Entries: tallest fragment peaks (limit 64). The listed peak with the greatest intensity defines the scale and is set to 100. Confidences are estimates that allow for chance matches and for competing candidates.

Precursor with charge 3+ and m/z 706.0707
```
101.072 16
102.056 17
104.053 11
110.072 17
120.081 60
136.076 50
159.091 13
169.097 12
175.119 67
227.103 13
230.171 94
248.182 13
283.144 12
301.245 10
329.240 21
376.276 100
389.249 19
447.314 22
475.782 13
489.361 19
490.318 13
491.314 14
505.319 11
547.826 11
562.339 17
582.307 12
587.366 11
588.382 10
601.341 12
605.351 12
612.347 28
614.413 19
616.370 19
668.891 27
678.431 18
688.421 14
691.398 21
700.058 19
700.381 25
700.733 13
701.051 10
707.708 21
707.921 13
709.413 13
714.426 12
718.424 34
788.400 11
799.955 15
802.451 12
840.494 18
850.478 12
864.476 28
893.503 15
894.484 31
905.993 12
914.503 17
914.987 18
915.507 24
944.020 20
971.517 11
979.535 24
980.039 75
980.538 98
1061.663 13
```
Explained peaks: 175.119 [y1]; 389.249 [y3]; 893.503 [y7]; 894.484 [y12++]; 329.240 [b1]; 547.826 [b5++]; 612.347 [b6++]; 668.891 [b7++]; 718.424 [b8++]; 799.955 [b9++]; 864.476 [b10++]; 709.413 [b8-H2O++]; 905.993 [b11-H2O++]; 301.245 [a1]; 700.058 [parent-H2O+++]; 102.056 [imm. E]; 120.081 [imm. F]; 136.076 [imm. Y]; 230.171 [whole tag]
What it could be:
* (+229.16)-VC(+57.02)TFK(+229.16)ELVYETIR (99%)
Elemental formula: C91[13C]8H160N20[15N]2O26S; Intensity explained: 39%; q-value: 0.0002; Protein match: Follitropin subunit beta (Fshb, P18427); Organism: Rattus norvegicus; Precursor neutral mass: 2115.190 Da; Order not fixed by the main ion series: C2-K5, T11-I12

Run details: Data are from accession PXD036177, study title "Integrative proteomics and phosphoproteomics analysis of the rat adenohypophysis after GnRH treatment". Species: Rattus norvegicus. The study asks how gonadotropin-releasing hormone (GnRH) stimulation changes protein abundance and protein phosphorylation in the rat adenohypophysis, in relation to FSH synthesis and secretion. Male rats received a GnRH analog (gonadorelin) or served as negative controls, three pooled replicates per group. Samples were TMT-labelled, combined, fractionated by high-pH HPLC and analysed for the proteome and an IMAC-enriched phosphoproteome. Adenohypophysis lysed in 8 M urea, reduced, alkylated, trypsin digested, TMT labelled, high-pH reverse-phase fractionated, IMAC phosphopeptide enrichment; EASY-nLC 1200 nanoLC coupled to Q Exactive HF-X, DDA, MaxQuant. The sample: material: adenohypophysis; multiplexed conditions: negative control and GnRH (gonadorelin) treated. The digesting enzyme was trypsin. Ion dissociation was performed by HCD.